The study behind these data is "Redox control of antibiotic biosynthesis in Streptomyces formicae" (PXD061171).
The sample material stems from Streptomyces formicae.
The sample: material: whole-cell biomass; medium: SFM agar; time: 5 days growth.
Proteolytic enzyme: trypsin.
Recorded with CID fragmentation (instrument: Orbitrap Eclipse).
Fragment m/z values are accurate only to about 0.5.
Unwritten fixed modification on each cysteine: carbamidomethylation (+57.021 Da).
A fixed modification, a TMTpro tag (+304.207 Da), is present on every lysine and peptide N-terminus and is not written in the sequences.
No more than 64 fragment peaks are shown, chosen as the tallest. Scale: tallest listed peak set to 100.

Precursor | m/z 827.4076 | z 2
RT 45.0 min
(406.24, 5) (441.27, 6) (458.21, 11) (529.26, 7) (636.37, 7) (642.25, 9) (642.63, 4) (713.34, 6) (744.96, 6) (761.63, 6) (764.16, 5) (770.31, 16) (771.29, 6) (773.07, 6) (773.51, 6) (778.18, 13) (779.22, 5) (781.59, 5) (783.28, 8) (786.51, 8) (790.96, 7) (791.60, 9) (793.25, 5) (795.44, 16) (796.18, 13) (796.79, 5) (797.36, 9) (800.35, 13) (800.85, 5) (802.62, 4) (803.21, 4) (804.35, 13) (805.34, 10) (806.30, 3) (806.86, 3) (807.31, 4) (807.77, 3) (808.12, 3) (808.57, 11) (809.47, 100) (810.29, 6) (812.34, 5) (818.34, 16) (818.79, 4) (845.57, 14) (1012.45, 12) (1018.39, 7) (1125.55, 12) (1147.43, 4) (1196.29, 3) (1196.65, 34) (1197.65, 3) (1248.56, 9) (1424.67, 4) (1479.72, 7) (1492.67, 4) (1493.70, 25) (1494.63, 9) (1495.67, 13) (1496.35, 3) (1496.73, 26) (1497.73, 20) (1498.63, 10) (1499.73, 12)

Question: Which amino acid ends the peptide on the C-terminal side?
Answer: That is arginine (R).

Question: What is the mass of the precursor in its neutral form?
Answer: Multiplying (m/z − 1.00728) by 2 gives a neutral mass of 1652.801 Da.

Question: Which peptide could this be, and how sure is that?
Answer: TTESCELAPGER
Match probability: 0.99
Alternative assignments: none in contention

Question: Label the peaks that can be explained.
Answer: 458.21 (y4+) | 529.26 (y5+) | 642.25 (y6+) | 1018.39 (y9+) | 1147.43 (y10+) | 1248.56 (y11+) | 406.24 (b1+) | 636.37 (b3+) | 1012.45 (b6+) | 1125.55 (b7+) | 1196.65 (b8+) | 1479.72 (b11+) | 441.27 (y4-NH3+) | 818.34 (precursor-H2O++) | 1197.65 (b8+ isotope)

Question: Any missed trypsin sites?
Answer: The peptide contains none.